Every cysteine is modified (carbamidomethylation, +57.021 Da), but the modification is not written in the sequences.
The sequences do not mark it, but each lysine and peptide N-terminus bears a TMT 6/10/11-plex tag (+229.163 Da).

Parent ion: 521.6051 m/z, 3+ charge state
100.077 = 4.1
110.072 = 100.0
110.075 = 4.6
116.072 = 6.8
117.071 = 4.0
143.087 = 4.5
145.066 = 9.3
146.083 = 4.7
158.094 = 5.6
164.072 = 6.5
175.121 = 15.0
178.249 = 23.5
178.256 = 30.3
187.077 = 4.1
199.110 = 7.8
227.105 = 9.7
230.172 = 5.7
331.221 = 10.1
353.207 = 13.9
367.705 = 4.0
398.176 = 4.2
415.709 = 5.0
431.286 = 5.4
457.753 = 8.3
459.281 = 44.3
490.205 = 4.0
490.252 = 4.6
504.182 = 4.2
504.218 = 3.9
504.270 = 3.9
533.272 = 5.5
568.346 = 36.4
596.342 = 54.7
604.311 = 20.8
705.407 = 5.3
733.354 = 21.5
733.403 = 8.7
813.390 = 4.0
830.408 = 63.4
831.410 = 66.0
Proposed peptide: TQHHPEATQER (confidence 0.99)
Modifications: only the fixed ones | Formula: C62[13C]4H104N21[15N]O22 | Calculated monoisotopic mass: 1561.7800 Da | Precursor error: +8.6 ppm | Explained intensity: 76% | Cleavages seen: 8 of 10 | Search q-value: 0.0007 | Source protein: S-adenosylmethionine synthase (metK, B8FSB9) | Location: 199-209 | Species: Desulfitobacterium hafniense | Measured neutral mass: 1561.793 Da | Stretches of unproven order: T8-E10
Fragment matches:
immonium H: 110.072
y7 M+1: 831.410
y7: 830.408
b3: 596.342
b2: 459.281
a3: 568.346
y6: 733.354
y5: 604.311
y1: 175.121
b1: 331.221
int PE: 227.105
b4: 733.403
int PE-CO: 199.110
whole tag: 230.172
y1-NH3: 158.094
y4: 533.272
a2: 431.286
a4: 705.407
y7++: 415.709

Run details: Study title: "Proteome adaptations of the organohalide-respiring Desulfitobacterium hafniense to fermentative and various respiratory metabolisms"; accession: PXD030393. The material is from Desulfitobacterium hafniense DCB-2. Experimental condition: strain: DCB-2; material: cells; extract: OFF-Gel peptide fraction; fraction: 07. The proteins underwent trypsin digestion. Precursors were fragmented using HCD; instrument: Orbitrap Fusion Lumos.